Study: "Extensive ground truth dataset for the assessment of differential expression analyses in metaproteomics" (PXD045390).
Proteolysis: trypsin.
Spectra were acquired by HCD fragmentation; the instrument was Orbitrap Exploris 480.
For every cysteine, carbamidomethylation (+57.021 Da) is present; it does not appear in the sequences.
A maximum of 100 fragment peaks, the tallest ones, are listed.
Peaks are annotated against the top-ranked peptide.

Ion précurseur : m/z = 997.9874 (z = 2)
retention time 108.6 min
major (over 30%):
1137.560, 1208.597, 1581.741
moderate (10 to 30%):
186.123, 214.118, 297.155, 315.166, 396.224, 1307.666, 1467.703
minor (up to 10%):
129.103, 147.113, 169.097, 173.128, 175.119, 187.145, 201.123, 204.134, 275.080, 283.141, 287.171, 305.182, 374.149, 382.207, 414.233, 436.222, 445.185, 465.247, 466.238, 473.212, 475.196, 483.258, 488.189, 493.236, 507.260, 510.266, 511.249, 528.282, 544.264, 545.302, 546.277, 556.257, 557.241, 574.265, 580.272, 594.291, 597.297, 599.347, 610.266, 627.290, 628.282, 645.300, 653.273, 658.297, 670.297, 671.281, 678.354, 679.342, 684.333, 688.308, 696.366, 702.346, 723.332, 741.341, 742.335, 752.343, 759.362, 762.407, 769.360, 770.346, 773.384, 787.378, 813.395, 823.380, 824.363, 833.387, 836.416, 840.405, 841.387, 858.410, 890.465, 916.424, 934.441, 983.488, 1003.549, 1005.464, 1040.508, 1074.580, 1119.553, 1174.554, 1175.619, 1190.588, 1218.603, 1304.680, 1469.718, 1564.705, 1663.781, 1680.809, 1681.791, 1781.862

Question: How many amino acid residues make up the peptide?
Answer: It has 19 residues.

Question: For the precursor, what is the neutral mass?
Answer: Mass (neutral) 1993.960 Da, computed as (m/z − 1.00728) × 2.

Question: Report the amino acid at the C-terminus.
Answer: It is lysine (K).

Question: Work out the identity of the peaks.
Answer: y1-H2O = 129.103, y1 = 147.113, int. AP = 169.097, int. VT-CO = 173.128, a2 = 186.123, int. VT = 201.123, y2 = 204.134, b2 = 214.118, int. NC = 275.080, a3 = 287.171, b3-H2O = 297.155, y3 = 305.182, b3 = 315.166, int. VNC = 374.149, b4-H2O = 396.224, b4 = 414.233, y4 = 436.222, int. NCVA = 445.185, int. TVNC = 475.196, y5 = 507.260, b5-H2O = 510.266, b5-NH3 = 511.249, b5 = 528.282, y6 = 594.291, b6-H2O = 670.297, b6-NH3 = 671.281, b6 = 688.308, y7 = 723.332, b7-H2O = 769.360, b7-NH3 = 770.346, b7 = 787.378, y8 = 836.416, b8-H2O = 840.405, b8-NH3 = 841.387, b8 = 858.410, y9 = 983.488, y10 = 1040.508, y11-H2O = 1119.553, y11 = 1137.560, y12-H2O = 1190.588, y12 = 1208.597, y13 = 1307.666, y14 = 1467.703, y15-NH3 = 1564.705, y15 = 1581.741, y16-NH3 = 1663.781, y16 = 1680.809, y17 = 1781.862

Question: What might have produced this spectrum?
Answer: NVTVNCVAPGFIESAMTGK
P(correct): 0.99

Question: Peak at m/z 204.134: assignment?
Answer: The peak at m/z 204.134 is the ion y2, which here means the last 2 residues (GK), charge 1+.

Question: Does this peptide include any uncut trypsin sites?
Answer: Count: 0.